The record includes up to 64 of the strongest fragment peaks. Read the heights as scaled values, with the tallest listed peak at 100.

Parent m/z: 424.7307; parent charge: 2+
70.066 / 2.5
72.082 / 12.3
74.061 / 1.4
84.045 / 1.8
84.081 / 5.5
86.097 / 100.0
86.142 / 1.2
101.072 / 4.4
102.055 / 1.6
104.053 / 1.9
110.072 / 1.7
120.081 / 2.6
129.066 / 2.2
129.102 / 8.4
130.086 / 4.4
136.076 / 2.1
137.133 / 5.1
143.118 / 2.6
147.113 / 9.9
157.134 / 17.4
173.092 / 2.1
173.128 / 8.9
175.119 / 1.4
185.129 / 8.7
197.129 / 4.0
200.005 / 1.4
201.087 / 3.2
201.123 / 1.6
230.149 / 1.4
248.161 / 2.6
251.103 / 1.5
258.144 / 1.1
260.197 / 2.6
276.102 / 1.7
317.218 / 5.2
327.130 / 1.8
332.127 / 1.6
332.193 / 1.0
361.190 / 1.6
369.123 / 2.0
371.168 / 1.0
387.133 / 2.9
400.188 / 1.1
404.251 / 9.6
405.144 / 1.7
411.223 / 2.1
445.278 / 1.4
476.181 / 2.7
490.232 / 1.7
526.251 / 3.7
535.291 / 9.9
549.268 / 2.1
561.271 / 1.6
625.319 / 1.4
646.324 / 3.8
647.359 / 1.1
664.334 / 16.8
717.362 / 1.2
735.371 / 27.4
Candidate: IAEMSGIK (prob. 0.99)
PTMs: none
Formula: C36H65N9O12S
Error: -0.6 ppm
Intensity explained: 73%
Bonds covered: 7 of 7
Measured neutral mass: 847.447 Da
Fragment matches:
* 84.05 = immonium E-H2O
* 84.08 = immonium K-NH3
* 86.10 = immonium L/I
* 102.06 = immonium E
* 104.05 = immonium M
* 129.10 = y1-H2O
* 130.09 = y1-NH3
* 147.11 = y1
* 157.13 = a2
* 173.09 = int AE-CO
* 185.13 = b2
* 201.09 = int AE
* 258.14 = int SGI
* 260.20 = y2
* 276.10 = int MSG
* 317.22 = y3
* 332.13 = int AEM
* 404.25 = y4
* 405.14 = int EMSG
* 535.29 = y5
* 646.32 = y6-H2O
* 664.33 = y6
* 717.36 = y7-H2O
* 735.37 = y7

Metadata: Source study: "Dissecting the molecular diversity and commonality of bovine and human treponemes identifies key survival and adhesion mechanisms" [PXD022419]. Cell pellets lysed in SDS/DTT with heating and sonication, FASP digestion with trypsin, desalted; nanoLC on a 50 cm C18 column with a 90 min gradient; Q Exactive data-dependent top-10 HCD. Experimental condition: organism: Treponema phagedenis; material: cell pellet. The protease here was trypsin. The data come from Q Exactive.